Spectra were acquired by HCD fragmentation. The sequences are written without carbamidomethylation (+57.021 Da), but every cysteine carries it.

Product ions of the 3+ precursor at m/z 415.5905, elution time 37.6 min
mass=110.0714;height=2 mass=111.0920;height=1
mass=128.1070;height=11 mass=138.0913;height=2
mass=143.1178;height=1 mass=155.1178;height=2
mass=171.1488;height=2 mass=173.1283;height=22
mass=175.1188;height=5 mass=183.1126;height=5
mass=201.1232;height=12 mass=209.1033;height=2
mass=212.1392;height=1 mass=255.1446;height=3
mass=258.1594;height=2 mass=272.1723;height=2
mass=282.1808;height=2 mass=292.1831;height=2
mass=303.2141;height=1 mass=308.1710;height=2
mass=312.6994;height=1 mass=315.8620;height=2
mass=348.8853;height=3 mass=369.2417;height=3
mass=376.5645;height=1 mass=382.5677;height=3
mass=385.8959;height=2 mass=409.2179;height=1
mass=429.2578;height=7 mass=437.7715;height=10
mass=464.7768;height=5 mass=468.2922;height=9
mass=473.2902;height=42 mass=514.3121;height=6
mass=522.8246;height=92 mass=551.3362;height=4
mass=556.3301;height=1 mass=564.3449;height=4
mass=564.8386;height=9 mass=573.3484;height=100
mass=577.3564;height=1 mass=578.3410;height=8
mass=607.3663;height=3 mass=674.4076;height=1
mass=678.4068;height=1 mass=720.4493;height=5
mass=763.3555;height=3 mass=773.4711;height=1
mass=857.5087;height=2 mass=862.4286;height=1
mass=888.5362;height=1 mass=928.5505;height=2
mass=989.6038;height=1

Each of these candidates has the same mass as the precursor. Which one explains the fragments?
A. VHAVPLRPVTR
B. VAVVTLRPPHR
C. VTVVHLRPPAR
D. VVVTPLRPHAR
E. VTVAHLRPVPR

E: VTVAHLRPVPR.

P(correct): 99%
Fragment ions:
* 110.0714 = immonium H
* 173.1283 = a2+
* 175.1188 = y1+
* 183.1126 = b2-H2O+
* 201.1232 = b2+
* 209.1033 = internal-AH
* 255.1446 = y2-NH3+
* 272.1723 = y2+
* 282.1808 = b3-H2O+
* 308.1710 = internal-VAH
* 312.6994 = y5++
* 315.8620 = y8+++
* 348.8853 = y9+++
* 369.2417 = y6++
* 382.5677 = y10+++
* 409.2179 = internal-TVAH
* 464.7768 = y8-NH3++
* 468.2922 = y4+
* 473.2902 = y8++
* 514.3121 = y9-NH3++
* 522.8246 = y9++
* 564.3449 = y10-H2O++
* 564.8386 = y10-NH3++
* 573.3484 = y10++
* 607.3663 = y5-NH3+
* 720.4493 = y6-NH3+
* 928.5505 = y8-NH3+